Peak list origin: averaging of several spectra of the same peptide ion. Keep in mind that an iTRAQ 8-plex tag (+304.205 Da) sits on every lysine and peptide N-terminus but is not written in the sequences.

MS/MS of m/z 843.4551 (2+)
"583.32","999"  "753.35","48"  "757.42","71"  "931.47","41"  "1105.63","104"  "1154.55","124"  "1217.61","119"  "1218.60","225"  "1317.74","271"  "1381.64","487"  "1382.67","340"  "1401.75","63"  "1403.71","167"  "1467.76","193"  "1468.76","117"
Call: YDSM[Oxidation]LGTFK (probable)
PTMs: oxidation on M4 | Calculated monoisotopic mass: 1684.8956 Da | Share of listed intensity explained: 40% | Bonds covered: 2 of 8 | Species: Arabidopsis thaliana | Stretches of unproven order: S3-K9
Peak assignments: b2 at 583.32, b8-H2O at 1217.61, y8 at 1218.60

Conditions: In terms of species, the sample is from Arabidopsis thaliana. Which fragmentation method? CID. Fragment m/z values are accurate only to about 0.5.